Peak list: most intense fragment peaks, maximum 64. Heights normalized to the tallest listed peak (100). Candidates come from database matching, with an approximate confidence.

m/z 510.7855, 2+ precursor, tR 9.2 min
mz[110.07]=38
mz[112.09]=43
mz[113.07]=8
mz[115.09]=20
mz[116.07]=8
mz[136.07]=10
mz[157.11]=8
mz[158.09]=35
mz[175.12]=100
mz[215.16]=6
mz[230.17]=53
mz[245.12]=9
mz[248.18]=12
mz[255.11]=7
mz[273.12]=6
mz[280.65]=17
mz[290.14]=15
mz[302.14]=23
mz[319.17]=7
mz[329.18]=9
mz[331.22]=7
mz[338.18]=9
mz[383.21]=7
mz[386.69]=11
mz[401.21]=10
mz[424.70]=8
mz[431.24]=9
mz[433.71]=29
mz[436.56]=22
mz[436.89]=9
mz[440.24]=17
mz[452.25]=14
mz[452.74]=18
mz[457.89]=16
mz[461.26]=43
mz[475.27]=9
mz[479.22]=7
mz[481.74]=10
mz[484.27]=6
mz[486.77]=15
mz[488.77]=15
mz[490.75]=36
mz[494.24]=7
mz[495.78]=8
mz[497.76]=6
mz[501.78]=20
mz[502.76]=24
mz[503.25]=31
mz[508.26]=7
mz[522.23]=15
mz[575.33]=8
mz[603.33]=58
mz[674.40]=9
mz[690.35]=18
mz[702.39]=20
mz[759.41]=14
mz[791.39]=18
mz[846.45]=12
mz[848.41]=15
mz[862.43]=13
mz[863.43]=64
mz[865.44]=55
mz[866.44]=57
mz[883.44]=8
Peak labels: 112.09 (imm(R-NH3)), 157.11 (y1-H2O), 158.09 (y1-NH3), 175.12 (y1), 230.17 (cleaved tag), 245.12 (y2-NH3), 255.11 (int(SGQ-H2O)), 273.12 (int(SGQ)), 302.14 (y3-NH3), 319.17 (y3), 331.22 (b1), 401.21 (y4-NH3), 475.27 (b3), 501.78 (prec-H2O^2+), 575.33 (a4), 603.33 (b4), 674.40 (a5), 690.35 (y7), 702.39 (b5), 759.41 (b6), 846.45 (b7)
Candidate sequences:
1. (tmt)-TSGQVGSR | secure, 99%
Mods: a TMT 6/10/11-plex tag on the N-terminus
Theoretical neutral mass: 1019.5563 Da
Precursor mass error: +0.2 ppm
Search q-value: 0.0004
Species: Danio rerio
Residues whose order the peaks leave open: S2-G3

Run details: This sample is of Danio rerio origin. Experimental condition: material: liver; extract: IMAC phosphopeptide enrichment; tmt mix: wild type and elovl6 knockout livers. The peptides result from digestion with trypsin. Instrument used: Q Exactive Plus. Fragmentation used: HCD.